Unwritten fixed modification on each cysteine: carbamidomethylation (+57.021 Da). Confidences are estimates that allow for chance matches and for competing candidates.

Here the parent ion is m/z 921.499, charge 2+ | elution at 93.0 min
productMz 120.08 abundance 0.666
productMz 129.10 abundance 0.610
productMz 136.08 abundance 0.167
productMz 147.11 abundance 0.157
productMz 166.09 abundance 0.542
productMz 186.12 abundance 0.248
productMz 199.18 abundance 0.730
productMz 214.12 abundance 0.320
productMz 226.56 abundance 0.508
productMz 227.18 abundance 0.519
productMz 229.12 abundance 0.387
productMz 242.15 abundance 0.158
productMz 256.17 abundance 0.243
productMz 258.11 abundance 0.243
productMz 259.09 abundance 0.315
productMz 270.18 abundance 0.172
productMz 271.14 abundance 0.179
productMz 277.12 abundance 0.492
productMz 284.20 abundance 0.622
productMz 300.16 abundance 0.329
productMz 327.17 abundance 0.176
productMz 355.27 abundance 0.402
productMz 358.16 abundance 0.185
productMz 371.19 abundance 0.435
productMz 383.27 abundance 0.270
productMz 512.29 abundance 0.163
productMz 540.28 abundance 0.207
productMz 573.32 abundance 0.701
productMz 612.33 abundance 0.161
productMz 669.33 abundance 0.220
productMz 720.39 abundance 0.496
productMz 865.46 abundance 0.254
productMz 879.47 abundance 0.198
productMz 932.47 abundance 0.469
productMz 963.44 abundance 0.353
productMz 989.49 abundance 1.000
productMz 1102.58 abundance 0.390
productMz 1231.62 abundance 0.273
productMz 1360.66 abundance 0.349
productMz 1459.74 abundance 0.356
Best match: LIGVVEEIGPDFPTDLK (prob. 99%)
Modified residues: none | Formula: C85H136N18O27 | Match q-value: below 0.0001 | Source protein: Theronine dehydrogenase-like Zn-dependent dehydrogenase (Ferpe_0540, H9UAY5) | Taxon: Fervidobacterium pennivorans | Cleavage: one end was not made by the enzyme
Peaks accounted for: 989.49 -> y_9 | 199.18 -> a_2 | 573.32 -> y_5 | 120.08 -> Imm-F | 284.20 -> b_3 | 129.10 -> y_1-H2O | 227.18 -> b_2 | 720.39 -> y_6 | 932.47 -> y_8 | 355.27 -> a_4 | 1102.58 -> y_10 | 229.12 -> internal VE | 1459.74 -> y_13 | 1360.66 -> y_12 | 300.16 -> internal EIG | 259.09 -> internal EE | 1231.62 -> y_11 | 383.27 -> b_4 | 256.17 -> internal GVV | 358.16 -> internal VEE | 270.18 -> internal IGV | 147.11 -> y_1

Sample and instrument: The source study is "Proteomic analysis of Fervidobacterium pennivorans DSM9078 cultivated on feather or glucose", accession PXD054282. Sample source (organism): Fervidobacterium pennivorans DSM 9078. Recorded for this sample: strain: DSM 9078; genome: CP003260. Digest: trypsin. The instrument was Orbitrap Exploris 480.